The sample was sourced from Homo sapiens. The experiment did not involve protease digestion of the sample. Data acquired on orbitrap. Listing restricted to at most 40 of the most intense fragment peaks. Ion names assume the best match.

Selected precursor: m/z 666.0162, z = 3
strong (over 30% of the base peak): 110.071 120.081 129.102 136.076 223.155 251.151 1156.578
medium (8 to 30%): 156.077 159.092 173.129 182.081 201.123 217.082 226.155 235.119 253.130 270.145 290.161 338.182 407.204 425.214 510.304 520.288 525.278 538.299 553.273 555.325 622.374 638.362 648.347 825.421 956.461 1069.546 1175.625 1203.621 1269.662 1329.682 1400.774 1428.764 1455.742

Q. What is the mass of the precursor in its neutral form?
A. Evaluating 3 × (m/z − 1.00728) gives 1995.027 Da.

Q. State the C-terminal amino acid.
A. H (histidine).

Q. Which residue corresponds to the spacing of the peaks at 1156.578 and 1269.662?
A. gap=113.084; residue=leucine or isoleucine (L/I); residue mass=113.084

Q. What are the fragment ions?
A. 156.08 is y1 +H; 253.13 is y2 +P; 825.42 is y7; 956.46 is y8 +M; 1069.55 is y9 +I; 1156.58 is y10 +S; 1269.66 is y11 +I; 1455.74 is y12 +W; 217.08 is b2 +TD; 235.12 is y2-H2O; 110.07 is imm H; 159.09 is imm W

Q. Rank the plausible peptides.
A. TDVPKWISIMTERSVPH
Probability correct: 0.99

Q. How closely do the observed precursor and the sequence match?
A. The mass error is +1.0 ppm, as the calculated m/z is 666.0155.

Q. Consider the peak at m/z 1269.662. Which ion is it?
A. m/z 1269.662: y11, the last 11 residues (ISIMTERSVPH), charge 1+.